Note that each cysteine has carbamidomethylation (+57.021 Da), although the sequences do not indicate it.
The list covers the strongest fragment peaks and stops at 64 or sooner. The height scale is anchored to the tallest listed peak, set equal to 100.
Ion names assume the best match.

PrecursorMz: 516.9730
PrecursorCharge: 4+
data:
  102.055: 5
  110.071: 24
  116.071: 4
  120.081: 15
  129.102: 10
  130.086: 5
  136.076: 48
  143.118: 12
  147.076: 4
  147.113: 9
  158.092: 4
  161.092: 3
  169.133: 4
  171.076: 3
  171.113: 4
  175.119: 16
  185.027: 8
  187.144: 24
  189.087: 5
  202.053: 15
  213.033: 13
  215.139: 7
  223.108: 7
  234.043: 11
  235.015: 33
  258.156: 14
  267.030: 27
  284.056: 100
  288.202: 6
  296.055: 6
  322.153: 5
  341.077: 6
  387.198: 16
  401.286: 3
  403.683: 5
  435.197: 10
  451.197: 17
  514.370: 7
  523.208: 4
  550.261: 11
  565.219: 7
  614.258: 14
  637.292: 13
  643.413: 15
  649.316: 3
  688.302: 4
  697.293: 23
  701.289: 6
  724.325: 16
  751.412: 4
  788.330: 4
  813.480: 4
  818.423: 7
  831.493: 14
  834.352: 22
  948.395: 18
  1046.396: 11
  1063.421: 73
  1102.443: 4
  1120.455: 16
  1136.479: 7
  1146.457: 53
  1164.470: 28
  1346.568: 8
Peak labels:
m/z 175.119: y1 +R
m/z 322.153: y2 +M[+15.9949]
m/z 451.197: y3 +E
m/z 614.258: y4 +Y
m/z 701.289: y5 +S
m/z 788.330: y6 +S
m/z 435.197: b3 +RYD
m/z 697.293: b5 +FD
m/z 834.352: b6 +H
m/z 948.395: b7 +N
m/z 1063.421: b8 +D
m/z 1164.470: b9 +T
m/z 158.092: y1-NH3
m/z 258.156: y2-CH4SO
m/z 387.198: y3-CH4SO
m/z 550.261: y4-CH4SO
m/z 637.292: y5-CH4SO
m/z 724.325: y6-CH4SO
m/z 1046.396: b8-NH3
m/z 523.208: b8-H2O²⁺
m/z 1146.457: b9-H2O
m/z 1346.568: b11-H2O
m/z 1136.479: a9
m/z 187.144: TI-CO internal
m/z 215.139: TI internal
m/z 102.055: imm(E)
m/z 110.071: imm(H)
m/z 120.081: imm(F)
m/z 136.076: imm(Y)
Plausible peptides:
#1 RYDFDHNDTISSYEM[+15.9949]R [firm, 99%]
PTMs: oxidation on M15
Calculated mass: 2063.8643 Da
Cleavages seen: 12 of 15
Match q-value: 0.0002
From protein: Calpain-3 (capn3a, A0A8M6Z1H5)
Taxon: Danio rerio
Measured neutral mass: 2063.863 Da

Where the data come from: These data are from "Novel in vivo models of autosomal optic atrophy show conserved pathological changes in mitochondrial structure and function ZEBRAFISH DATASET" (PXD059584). organism=Danio rerio. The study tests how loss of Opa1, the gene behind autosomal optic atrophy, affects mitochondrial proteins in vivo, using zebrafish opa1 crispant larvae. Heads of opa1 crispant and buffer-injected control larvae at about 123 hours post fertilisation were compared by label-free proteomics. Sample details: material: larval heads. Enzymatic digestion was performed using trypsin. MS instrument: Q Exactive. Multiply charged fragments may be listed at their singly charged m/z, since the data were charge-deconvoluted.